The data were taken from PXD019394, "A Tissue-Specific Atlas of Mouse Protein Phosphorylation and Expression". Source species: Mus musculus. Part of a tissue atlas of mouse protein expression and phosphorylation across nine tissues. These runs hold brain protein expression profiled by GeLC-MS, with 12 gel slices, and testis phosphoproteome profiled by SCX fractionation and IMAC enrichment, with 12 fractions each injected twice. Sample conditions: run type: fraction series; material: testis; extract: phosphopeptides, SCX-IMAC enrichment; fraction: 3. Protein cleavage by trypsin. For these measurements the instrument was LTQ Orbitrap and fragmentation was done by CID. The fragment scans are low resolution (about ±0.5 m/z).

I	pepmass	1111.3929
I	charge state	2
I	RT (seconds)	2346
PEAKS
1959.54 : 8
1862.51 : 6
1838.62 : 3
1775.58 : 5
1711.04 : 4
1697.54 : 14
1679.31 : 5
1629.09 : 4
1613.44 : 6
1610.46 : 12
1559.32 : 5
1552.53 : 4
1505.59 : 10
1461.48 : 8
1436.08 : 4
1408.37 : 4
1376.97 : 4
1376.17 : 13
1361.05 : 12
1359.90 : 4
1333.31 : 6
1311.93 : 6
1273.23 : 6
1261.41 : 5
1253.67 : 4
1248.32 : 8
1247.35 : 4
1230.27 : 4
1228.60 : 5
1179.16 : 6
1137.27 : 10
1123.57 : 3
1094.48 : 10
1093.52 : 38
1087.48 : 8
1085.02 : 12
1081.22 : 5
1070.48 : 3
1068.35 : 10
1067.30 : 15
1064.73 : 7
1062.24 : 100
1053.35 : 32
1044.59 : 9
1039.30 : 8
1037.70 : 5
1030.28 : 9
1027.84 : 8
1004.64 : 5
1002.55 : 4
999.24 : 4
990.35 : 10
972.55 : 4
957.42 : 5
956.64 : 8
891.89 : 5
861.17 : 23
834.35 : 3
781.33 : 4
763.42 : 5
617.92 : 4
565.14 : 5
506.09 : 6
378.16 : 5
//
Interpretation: M(ox)DDFSSEEQFES(ph)ESESKD (50%); else M(ox)DDFSSEEQFESES(ph)ESKD (30%); else M(ox)DDFSSEEQFESESES(ph)KD (20%)
Localization is not certain.
Precursor neutral mass: 2220.771 Da
Peak annotations for the first candidate: 1062.24 precursor-H3PO4²⁺, 861.17 y7, 1067.30 b9-H2O, 1697.54 y14, 1610.46 y13, 990.35 y8, 1068.35 b9-H2O 13C, 1137.27 y9, 1248.32 y10-NH3, 1039.30 y9-H3PO4, 1959.54 y16, 1862.51 b16-H3PO4, 1333.31 a11, 1559.32 b13-H3PO4, 1775.58 b15-H3PO4, 565.14 y5, 1037.70 y17²⁺, 1247.35 y10-H2O